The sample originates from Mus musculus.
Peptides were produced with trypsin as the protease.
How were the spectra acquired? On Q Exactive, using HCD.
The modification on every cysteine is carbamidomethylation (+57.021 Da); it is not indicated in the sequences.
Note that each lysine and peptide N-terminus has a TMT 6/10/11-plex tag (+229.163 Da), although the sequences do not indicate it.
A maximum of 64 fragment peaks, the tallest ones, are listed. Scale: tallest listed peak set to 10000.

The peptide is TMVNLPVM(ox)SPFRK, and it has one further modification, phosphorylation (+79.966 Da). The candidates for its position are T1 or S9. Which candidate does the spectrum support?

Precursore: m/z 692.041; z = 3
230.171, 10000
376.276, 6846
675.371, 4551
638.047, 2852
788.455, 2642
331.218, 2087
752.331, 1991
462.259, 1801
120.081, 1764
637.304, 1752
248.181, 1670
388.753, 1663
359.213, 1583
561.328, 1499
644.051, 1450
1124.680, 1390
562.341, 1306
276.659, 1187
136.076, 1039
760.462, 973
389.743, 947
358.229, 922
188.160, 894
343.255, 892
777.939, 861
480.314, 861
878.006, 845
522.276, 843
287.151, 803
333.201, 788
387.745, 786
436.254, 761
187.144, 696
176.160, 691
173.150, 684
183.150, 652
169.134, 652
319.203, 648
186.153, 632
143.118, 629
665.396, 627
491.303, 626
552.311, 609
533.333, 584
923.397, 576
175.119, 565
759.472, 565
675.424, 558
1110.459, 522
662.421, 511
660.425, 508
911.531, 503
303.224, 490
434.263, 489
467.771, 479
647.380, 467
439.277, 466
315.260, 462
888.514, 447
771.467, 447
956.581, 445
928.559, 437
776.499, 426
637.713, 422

The modification is placed on S9, which gives TMVNLPVM(ox)S(ph)PFRK. The signal assigned to b1 at 331.218, b4 at 675.371 and b5 at 788.455 is compatible with S9 and not with T1.

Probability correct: 0.99
Ions assigned:
120.081  immonium F
230.171  tag ion
303.224  a1
331.218  b1
376.276  y1
388.753  y4^2
434.263  a2
462.259  b2
533.333  a3
561.328  b3
647.380  a4
662.421  y3-17
675.371  b4
759.472  y4-17
760.462  a5
776.499  y4
788.455  b5